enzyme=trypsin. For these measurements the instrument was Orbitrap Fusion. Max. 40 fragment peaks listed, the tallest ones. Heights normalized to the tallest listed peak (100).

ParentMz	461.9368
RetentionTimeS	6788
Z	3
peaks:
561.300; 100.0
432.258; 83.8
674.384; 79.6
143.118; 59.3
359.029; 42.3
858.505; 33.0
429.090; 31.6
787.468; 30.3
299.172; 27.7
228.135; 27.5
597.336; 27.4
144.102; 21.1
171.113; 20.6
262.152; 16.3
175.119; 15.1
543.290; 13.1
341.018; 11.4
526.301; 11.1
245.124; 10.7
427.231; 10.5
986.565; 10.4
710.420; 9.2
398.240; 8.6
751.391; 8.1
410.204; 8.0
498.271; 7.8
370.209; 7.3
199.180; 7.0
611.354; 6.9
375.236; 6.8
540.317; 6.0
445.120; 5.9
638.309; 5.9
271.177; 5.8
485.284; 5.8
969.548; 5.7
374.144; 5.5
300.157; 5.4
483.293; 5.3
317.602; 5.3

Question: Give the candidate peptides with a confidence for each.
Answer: AVGAVQALIEGLSR, 0.99

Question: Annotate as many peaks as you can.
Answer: a2 at 143.12 | b2 at 171.11 | y1 at 175.12 | b3 at 228.14 | y2-NH3 at 245.12 | y2 at 262.15 | a4 at 271.18 | b4 at 299.17 | IEG internal at 300.16 | AVQA internal at 370.21 | y3 at 375.24 | b5 at 398.24 | y4 at 432.26 | b6 at 526.30 | y5-H2O at 543.29 | y5 at 561.30 | b7 at 597.34 | y6 at 674.38 | b8 at 710.42 | y7 at 787.47 | y8 at 858.51 | y9 at 986.57

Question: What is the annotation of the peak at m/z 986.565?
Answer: m/z 986.565 = y9; the last 9 residues (QALIEGLSR), charge 1+.

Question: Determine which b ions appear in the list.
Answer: b2, b3, b4, b5, b6, b7 and b8.

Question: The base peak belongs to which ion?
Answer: The m/z 561.300 peak is y5, meaning the last 5 residues (EGLSR), charge 1+.